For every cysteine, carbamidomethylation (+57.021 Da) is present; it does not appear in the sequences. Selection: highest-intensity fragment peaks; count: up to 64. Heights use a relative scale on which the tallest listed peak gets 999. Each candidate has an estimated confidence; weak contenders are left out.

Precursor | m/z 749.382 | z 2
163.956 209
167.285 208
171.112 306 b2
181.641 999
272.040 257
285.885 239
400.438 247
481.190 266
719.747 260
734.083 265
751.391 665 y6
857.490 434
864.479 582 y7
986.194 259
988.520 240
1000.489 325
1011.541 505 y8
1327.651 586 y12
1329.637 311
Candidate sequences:
- VAGGSDFLNDYVLK, probability 0.90
Modified residues: none
Calculated monoisotopic mass: 1496.7511 Da
Matched intensity: 37%
Backbone bonds with an ion: 4 of 13
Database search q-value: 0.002
Taxon: Saccharomyces cerevisiae
Peptide ends: one end was not made by the enzyme
Stretches of unproven order: V1-A2, G3-D6, N9-K14

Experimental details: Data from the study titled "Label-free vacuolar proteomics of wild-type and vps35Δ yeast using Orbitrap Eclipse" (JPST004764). Source species: Saccharomyces cerevisiae. Sample conditions: strain: BY4741; material: isolated vacuoles; genotype: wild type; time: stationary phase. The proteins had been digested by trypsin. Spectra were recorded on Orbitrap Eclipse using HCD fragmentation.